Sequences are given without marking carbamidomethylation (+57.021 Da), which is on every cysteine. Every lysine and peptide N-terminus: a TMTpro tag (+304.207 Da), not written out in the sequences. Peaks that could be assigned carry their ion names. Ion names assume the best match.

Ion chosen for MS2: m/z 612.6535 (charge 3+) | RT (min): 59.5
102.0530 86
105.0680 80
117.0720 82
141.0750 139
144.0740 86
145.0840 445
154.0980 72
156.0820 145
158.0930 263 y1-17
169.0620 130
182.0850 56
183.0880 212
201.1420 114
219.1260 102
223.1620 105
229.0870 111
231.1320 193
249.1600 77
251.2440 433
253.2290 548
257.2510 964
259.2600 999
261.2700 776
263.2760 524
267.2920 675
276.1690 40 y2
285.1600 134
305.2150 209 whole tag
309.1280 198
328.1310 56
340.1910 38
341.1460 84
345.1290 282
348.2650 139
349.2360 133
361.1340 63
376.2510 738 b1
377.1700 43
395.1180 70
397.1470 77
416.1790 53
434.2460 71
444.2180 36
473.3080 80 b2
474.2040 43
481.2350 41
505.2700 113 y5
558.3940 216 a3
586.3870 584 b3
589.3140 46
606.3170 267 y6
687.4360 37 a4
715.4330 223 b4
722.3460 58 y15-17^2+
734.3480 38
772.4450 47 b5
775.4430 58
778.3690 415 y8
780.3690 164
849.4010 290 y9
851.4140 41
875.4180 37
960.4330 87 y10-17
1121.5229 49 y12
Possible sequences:
1) APIEGSQAGDTAASTR (confidence 99%)
Modifications: only the fixed ones
Chemical formula: C69[13C]7H127N21[15N]2O29
Calculated monoisotopic mass: 1834.9346 Da
Precursor mass error: +2.2 ppm
Explained intensity: 29%
Observed mass: 1834.939 Da
Order not fixed by the main ion series: S6-Q7, G9-D10, A12-S14, T15-R16

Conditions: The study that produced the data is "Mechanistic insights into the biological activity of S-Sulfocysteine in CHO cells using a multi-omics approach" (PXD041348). Sample source (organism): Cricetulus griseus. Conditions of this sample: run type: fraction series; strain: CHO-K1 GS; material: cells; extract: tryptic peptides, high pH reversed-phase fraction; fraction: fraction 1. The digesting enzyme was trypsin. The mass spectrometer used for acquisition was timsTOF Pro.